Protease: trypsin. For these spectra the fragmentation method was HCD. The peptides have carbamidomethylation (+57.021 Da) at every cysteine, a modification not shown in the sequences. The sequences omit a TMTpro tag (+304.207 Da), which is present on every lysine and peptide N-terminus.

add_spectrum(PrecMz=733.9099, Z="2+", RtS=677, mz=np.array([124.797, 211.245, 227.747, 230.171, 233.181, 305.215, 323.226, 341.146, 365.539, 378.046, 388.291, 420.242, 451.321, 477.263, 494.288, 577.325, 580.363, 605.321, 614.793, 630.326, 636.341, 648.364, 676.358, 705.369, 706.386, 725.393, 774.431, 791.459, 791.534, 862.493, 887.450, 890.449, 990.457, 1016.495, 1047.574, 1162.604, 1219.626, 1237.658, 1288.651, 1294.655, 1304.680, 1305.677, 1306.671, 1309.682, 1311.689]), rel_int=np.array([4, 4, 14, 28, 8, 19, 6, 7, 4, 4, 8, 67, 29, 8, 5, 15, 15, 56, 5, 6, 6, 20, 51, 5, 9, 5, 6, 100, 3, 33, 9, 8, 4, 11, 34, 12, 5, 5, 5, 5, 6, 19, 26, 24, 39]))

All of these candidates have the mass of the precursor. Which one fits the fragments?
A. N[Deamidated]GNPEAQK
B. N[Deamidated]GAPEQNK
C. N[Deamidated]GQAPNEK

Candidate C. b and y ion matches: 5 for A, 5 for B and 11 for C.

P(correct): 99%
Fragment matches: 791.46 is y4; 420.24 is b1; 605.32 is b3; 676.36 is b4; 1047.57 is y7; 862.49 is y5; 451.32 is y1; 648.36 is a4; 305.22 is intact tag; 577.33 is a3; 580.36 is y2; 1016.50 is b7; 887.45 is b6; 477.26 is b2; 341.15 is internal PNE; 774.43 is y4-NH3; 725.39 is parent-NH3(2+)